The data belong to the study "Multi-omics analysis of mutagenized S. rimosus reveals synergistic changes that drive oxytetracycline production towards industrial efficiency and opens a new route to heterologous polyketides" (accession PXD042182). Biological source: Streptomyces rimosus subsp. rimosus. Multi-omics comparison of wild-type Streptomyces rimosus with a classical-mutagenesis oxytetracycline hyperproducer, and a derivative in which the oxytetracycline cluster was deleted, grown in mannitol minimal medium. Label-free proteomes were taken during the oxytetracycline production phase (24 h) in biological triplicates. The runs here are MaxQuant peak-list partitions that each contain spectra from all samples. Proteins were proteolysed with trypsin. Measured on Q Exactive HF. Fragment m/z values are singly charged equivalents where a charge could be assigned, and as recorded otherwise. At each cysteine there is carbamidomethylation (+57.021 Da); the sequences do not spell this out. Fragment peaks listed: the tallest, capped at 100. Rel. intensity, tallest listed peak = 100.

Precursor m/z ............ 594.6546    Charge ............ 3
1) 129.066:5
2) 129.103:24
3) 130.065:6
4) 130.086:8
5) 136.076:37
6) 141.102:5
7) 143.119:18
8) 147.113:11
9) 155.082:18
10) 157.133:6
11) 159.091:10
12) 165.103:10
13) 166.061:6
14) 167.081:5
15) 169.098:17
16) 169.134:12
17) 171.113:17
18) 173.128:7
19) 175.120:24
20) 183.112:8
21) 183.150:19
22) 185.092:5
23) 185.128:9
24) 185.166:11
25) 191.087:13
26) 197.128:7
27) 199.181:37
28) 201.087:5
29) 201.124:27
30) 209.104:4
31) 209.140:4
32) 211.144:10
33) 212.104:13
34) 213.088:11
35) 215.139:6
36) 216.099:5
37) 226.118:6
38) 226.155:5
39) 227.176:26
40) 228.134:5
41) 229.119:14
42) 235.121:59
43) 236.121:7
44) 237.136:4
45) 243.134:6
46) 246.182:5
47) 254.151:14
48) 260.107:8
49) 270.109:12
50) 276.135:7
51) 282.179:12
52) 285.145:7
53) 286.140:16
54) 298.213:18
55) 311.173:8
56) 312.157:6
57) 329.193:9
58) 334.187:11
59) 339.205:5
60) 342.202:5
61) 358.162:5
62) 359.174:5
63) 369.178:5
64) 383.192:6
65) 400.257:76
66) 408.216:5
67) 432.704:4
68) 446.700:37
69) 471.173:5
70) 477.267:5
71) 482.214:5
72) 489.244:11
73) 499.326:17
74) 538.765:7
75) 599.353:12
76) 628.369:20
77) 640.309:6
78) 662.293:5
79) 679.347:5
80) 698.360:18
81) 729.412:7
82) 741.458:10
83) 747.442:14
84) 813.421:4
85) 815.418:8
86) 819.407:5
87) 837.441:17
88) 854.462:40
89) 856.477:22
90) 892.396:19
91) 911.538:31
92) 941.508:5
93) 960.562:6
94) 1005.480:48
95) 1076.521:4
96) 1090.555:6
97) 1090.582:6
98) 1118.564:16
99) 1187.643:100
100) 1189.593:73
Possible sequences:
* IIAVDDEGLDLEVPGVK - very strong
Molecular formula: C79H132N18O28
Calculated monoisotopic mass: 1780.9458 Da
Share of listed intensity explained: 19%
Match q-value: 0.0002
Taxon: Streptomyces rimosus
Marked peaks: 129.103 (y1-H2O) | 130.086 (y1-NH3) | 147.113 (y1) | 199.181 (a2) | 227.176 (b2) | 246.182 (y2) | 298.213 (b3) | 400.257 (y4) | 499.326 (y5) | 628.369 (y6) | 741.458 (y7) | 856.477 (y8)